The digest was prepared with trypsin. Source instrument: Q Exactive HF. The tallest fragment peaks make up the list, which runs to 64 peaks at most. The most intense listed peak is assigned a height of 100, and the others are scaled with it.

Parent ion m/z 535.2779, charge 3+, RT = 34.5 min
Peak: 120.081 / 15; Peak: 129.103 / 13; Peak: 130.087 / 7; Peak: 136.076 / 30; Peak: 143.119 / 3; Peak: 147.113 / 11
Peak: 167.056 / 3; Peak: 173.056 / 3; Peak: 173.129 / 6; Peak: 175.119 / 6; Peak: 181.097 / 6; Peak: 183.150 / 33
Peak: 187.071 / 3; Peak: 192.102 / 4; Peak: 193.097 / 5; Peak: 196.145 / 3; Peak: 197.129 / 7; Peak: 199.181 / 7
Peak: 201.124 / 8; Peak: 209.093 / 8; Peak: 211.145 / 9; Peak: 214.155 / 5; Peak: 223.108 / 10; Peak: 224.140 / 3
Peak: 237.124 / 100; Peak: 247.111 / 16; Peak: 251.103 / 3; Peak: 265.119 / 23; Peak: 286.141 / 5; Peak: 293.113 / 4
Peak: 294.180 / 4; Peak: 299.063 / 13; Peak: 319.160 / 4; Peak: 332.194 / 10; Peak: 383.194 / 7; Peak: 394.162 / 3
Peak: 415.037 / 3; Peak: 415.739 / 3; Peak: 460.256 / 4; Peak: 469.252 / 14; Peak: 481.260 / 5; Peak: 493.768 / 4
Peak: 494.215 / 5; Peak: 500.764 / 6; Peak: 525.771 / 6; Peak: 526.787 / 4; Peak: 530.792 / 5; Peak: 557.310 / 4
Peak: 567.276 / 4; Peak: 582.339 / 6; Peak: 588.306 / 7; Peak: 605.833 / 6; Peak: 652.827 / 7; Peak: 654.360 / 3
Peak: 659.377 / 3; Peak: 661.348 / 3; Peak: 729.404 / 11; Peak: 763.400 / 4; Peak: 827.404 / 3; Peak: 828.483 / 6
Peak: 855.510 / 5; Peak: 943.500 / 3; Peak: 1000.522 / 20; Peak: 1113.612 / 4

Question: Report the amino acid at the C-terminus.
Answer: Lysine, i.e. K.

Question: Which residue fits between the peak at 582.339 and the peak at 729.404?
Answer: gap=147.065; residue=phenylalanine (F); residue mass=147.068

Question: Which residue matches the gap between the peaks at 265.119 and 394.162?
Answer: The gap equals 129.043 and corresponds to glutamate (E), which has a residue mass of 129.043.

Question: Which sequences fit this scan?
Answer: TYEPIGDVFLHGQK 0.99

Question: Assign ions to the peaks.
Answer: 120.081: immonium F, 129.103: y1-H2O, 130.087: y1-NH3, 136.076: immonium Y, 147.113: y1, 173.056: int. GD, 183.150: int. PI-CO, 211.145: int. PI, 237.124: a2, 247.111: b2-H2O, 265.119: b2, 286.141: int. IGD, 293.113: int. YE, 332.194: y3, 383.194: int. PIGD, 394.162: b3, 469.252: y4, 500.764: y9++, 557.310: y10++, 582.339: y5, 605.833: y11++, 661.348: y12-H2O++, 729.404: y6, 828.483: y7, 943.500: y8, 1000.522: y9, 1113.612: y10